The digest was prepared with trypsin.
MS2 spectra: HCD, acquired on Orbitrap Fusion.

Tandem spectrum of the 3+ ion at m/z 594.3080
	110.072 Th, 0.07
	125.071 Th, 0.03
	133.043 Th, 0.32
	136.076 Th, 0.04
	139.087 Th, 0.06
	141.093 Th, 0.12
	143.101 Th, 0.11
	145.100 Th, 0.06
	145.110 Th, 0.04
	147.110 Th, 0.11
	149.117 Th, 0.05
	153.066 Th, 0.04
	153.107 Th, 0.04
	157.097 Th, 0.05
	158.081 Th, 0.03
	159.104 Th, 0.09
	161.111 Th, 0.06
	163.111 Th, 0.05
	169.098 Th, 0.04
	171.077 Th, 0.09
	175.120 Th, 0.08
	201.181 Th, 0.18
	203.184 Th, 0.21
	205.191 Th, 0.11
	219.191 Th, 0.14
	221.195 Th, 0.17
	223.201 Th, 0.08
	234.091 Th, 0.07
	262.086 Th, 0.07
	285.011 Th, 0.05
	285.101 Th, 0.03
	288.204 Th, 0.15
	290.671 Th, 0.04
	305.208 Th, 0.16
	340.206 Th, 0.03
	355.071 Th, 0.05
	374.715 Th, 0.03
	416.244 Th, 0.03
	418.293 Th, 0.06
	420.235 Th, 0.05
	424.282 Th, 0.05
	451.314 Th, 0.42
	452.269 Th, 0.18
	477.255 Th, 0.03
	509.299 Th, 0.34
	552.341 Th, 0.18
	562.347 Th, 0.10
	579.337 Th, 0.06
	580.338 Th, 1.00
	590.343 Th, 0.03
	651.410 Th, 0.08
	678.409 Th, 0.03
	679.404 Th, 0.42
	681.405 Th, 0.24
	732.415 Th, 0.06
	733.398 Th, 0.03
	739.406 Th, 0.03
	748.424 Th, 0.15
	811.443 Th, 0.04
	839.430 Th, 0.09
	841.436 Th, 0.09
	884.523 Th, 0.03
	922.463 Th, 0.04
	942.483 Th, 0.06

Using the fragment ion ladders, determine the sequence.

In neutral form, the 3+ precursor at m/z 594.3080 has a mass of 1779.902 Da.

y ladder from the C-terminus, baseline water + proton = 19.018:
y1 451.314: +432.296 = K(+304.21)
y3 681.405: +230.091 = a gap, perhaps E + T, or M + V
y4 841.436: +160.031 = C(+57.02)
y5 942.483: +101.047 = T
Step from the final y ion to the whole peptide (MH+): 838.43 = an unresolved gap

b ladder, read from the N-terminal end, beginning with a proton (1.007):
b2 509.299: +508.292 = a gap, perhaps F + G, after taking off the terminal +304.21
b3 580.338: +71.039 = A
b4 679.404: +99.066 = V
b5 839.430: +160.026 = C(+57.02)

Putting the steps together: [508.292 Da]AVC(cam)TC(cam)[230.091 Da]K(itraq8). This is not a full sequence.

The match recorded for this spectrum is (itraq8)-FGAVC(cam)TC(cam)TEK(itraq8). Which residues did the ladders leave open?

508.292 = (itraq8)-FG (calculated 508.295)
230.091 = TE (calculated 230.090)
Peptide mass: 1779.911 Da (calculated).

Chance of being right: 0.99
Peak identities: 451.314 -> y1; 681.405 -> y3; 841.436 -> y4; 942.483 -> y5; 509.299 -> b2; 580.338 -> b3; 679.404 -> b4; 839.430 -> b5; 562.347 -> y2-H2O; 922.463 -> b6-H2O; 424.282 -> a1; 552.341 -> a3; 651.410 -> a4; 811.443 -> a5; 234.091 -> int C(cam)T-CO; 262.086 -> int C(cam)T; 133.043 -> imm(C(cam))